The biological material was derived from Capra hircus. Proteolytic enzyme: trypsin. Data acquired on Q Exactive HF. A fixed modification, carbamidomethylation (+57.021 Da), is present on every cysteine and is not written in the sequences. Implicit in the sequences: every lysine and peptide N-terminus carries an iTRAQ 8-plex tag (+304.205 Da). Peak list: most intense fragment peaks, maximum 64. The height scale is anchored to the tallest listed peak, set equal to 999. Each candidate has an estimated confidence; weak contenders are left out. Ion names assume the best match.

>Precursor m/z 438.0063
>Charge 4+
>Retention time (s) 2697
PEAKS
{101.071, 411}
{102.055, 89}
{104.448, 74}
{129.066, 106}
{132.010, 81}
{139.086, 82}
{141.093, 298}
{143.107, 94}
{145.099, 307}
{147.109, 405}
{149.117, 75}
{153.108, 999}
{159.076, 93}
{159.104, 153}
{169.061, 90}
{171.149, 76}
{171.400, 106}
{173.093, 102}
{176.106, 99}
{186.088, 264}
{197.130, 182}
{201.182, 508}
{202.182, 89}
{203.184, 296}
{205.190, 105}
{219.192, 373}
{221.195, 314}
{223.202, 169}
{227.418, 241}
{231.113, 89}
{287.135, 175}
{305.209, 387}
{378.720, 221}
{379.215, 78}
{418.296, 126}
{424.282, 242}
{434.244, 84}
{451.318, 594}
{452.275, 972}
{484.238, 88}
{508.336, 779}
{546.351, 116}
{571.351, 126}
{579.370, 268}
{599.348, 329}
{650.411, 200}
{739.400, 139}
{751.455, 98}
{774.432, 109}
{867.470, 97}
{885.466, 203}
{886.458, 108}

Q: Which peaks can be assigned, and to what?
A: 452.28 b1, 508.34 y2, 451.32 y1, 101.07 Q immonium, 305.21 intact tag, 599.35 b2, 579.37 y3, 424.28 a1, 885.47 b5, 650.41 y4, 287.14 TGQ internal, 739.40 b4-H2O, 571.35 a2, 751.46 y5, 867.47 b5-H2O

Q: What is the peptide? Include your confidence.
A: FFTGQITAAGK (0.99)

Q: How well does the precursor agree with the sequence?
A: Referenced to the computed m/z of 438.0093, the error is -6.9 ppm.

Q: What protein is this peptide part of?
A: NAD(P) transhydrogenase, mitochondrial (NNT, A0A452FLH3), residues 214 to 224 (other genes whose proteins hold it: 3).

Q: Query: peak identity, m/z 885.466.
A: Identity of m/z 885.466: b5 - the first 5 residues (FFTGQ), charge 1+.